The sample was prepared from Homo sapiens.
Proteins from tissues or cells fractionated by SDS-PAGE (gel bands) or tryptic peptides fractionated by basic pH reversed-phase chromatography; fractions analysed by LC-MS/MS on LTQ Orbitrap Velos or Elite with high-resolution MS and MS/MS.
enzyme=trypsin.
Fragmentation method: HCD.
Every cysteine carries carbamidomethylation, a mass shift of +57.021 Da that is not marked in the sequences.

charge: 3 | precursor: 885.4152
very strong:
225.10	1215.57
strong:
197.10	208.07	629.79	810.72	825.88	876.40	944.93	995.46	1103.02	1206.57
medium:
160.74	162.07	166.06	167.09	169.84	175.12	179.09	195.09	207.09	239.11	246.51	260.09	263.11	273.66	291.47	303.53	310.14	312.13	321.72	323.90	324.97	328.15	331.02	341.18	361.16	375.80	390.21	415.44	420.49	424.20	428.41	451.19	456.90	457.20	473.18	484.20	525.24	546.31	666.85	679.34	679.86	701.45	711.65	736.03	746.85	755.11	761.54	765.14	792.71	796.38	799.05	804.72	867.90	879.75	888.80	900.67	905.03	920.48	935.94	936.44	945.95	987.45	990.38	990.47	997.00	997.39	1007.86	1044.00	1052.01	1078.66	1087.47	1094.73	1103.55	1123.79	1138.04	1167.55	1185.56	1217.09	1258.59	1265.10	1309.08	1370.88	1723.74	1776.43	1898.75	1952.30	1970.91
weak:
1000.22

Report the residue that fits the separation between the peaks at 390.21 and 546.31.
The match is arginine (R): gap 156.10, residue mass 156.10.

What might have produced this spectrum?
SHPETLTHTASPHPGGAEEGDRSGAR (prob. 0.99)

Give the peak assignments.
225.10 b(2), 1215.57 y(24)²⁺, 810.72 y(24)³⁺, 995.46 y(20)²⁺, 876.40 y(18)²⁺, 944.93 y(19)²⁺, 197.10 a(2), 629.79 y(13)²⁺, 825.88 y(17)²⁺, 1206.57 y(24)-H2O²⁺, 746.85 y(15)²⁺, 936.44 y(19)-H2O²⁺ isotope, 328.15 int. PET, 546.31 y(5), 273.66 y(5)²⁺, 1052.01 y(21)²⁺, 935.94 y(19)-H2O²⁺, 867.90 y(18)-NH3²⁺, 1258.59 y(13), 879.75 p-NH3³⁺, 679.34 int. PETLTH, 310.14 int. PET-H2O, 1087.47 y(11)-NH3, 207.09 b(2)-H2O, 239.11 int. TH, 175.12 y(1), 390.21 y(4), 424.20 y(8)²⁺, 451.19 b(4)